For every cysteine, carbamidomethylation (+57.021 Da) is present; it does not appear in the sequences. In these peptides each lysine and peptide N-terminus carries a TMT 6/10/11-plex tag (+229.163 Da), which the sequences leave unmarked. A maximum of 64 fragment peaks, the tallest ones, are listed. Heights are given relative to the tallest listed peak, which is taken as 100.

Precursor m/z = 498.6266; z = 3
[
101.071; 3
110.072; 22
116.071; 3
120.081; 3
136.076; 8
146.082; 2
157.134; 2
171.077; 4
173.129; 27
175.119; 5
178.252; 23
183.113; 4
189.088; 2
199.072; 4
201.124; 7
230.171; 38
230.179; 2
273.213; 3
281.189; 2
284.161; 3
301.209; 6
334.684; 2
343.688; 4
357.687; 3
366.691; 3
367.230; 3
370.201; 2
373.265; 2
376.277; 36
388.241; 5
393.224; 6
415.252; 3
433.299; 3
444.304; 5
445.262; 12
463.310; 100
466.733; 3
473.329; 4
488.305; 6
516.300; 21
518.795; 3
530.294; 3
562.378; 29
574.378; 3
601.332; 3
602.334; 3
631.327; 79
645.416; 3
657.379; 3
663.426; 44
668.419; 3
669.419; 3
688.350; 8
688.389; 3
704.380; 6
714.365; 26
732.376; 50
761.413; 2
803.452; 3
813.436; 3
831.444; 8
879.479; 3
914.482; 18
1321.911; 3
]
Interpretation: ASGADTVTVSK, 0.99
Molecular formula: C58[13C]8H114N14[15N]2O22; Precursor mass error: +5.1 ppm; Share of listed intensity explained: 75%; Backbone bonds with an ion: 10 of 10; Protein's organism: Desulfitobacterium hafniense; Neutral mass: 1492.858 Da; Stretches of unproven order: none
Fragment assignments: [(463.310, "y2"), (631.327, "b5"), (732.376, "b6"), (663.426, "y4"), (230.171, "intact tag"), (376.277, "y1"), (562.378, "y3"), (173.129, "TV-CO internal"), (714.365, "b6-H2O"), (516.300, "b4"), (914.482, "b8-H2O"), (445.262, "b3"), (831.444, "b7"), (201.124, "TV internal"), (301.209, "b1"), (704.380, "a6"), (488.305, "a4"), (388.241, "b2"), (183.113, "TV-H2O internal"), (645.416, "y4-H2O"), (273.213, "a1"), (803.452, "a7"), (813.436, "b7-H2O")]

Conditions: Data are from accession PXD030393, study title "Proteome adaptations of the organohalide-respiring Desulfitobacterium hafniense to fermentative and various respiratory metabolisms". The biological source of the sample is Desulfitobacterium hafniense DCB-2. Recorded for this sample: strain: DCB-2; material: cells; extract: OFF-Gel peptide fraction; fraction: 04. The peptides result from digestion with trypsin. Acquisition details: instrument Orbitrap Fusion Lumos, fragmentation HCD.